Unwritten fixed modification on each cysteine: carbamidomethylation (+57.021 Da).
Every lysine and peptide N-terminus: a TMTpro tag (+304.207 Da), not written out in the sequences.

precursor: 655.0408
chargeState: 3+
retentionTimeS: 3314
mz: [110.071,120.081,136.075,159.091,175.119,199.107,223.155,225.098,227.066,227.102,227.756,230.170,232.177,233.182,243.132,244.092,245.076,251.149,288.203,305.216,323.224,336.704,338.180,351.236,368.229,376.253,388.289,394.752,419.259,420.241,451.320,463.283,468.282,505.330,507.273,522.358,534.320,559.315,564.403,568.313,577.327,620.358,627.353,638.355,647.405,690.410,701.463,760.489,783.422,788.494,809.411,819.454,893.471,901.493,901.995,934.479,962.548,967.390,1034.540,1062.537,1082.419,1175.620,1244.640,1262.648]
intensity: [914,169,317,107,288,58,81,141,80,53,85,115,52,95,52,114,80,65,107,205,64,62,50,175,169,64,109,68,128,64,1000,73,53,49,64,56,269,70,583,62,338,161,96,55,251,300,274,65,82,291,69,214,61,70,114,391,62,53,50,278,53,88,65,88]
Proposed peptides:
* NGTLEDQLSHLK (very strong)
Modified residues: only the fixed ones
Calculated mass: 1962.1031 Da
Cleavages seen: 10 of 11
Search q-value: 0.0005
Protein match: Alpha-actinin-4 (ACTN4, O43707)
Location: 680-691
Protein's organism: Homo sapiens
Neutral mass: 1962.101 Da
Termini: one end was not made by the enzyme
Residues the ladder does not order: G2-T3
Assignments: y1+ = 451.320, y2+ = 564.403, y3+ = 701.463, y3++ = 351.236, y4+ = 788.494, y4++ = 394.752, b1+ = 419.259, b3+ = 577.327, b4+ = 690.410, b5+ = 819.454, b6+ = 934.479, b7+ = 1062.537, b8+ = 1175.620, b9+ = 1262.648, b3-H2O+ = 559.315, b9-H2O+ = 1244.640, a7+ = 1034.540, HL-CO internal = 223.155, SH internal = 225.098, ED-H2O internal = 227.066, LE internal = 243.132, DQ internal = 244.092, ED internal = 245.076, HL internal = 251.149, LSH internal = 338.180, imm(H) = 110.071, cleaved tag = 305.216

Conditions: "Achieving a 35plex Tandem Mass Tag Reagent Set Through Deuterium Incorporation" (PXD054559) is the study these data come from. The analysed material came from Homo sapiens. Conditions of this sample: material: cells. Proteolysis: trypsin. Ion dissociation was performed by HCD.